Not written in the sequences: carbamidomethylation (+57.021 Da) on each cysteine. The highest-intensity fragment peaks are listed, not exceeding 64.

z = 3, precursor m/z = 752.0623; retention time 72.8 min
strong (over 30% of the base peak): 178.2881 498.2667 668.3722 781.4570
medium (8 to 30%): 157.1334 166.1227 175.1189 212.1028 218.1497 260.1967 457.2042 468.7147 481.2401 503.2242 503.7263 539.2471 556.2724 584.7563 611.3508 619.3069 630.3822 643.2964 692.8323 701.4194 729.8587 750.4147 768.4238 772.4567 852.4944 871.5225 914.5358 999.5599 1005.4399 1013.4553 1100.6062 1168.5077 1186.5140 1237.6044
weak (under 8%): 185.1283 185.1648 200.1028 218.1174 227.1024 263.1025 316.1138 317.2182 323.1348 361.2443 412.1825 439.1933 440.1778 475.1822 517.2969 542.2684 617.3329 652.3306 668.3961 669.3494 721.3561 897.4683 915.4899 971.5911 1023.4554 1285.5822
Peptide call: QNDVVLVEEGATFAIGLPPER
Assignment confidence: 99%
PTMs: none
Share of listed intensity explained: 50%
Backbone bonds with an ion: 12 of 20
Taxon: Escherichia coli
Neutral mass: 2253.165 Da
Fragment matches: y1 +R (175.12), y4 +PPE (498.27), y5 +L (611.35), y6 +G (668.37), y7 +I (781.46), y8 +A (852.49), y9 +F (999.56), y10 +T (1100.61), b4 (457.20), b5 +V (556.27), b7 +LV (768.42), b8 +E (897.47), y4-NH3 (481.24), b4-H2O (439.19), b4-NH3 (440.18), b5-NH3 (539.25), b6-NH3 (652.33), b7-H2O (750.41), b12-H2O (1237.60), int AI-CO (157.13), int AI (185.13), int PE (227.10), int EEG (316.11)

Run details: The origin of the sample is Escherichia coli. The sample: run type: fraction series; strain: K12; material: affinity pull-down eluate from cell lysate; genotype: SPA-tagged yacL; treatment: anti-FLAG pull-down, bait YacL; extract: sulfo-SDA crosslinked tryptic peptides, peptide size exclusion fraction; fraction: SEC fraction 08. Proteolytic enzyme: trypsin. Source instrument: Orbitrap Fusion Lumos.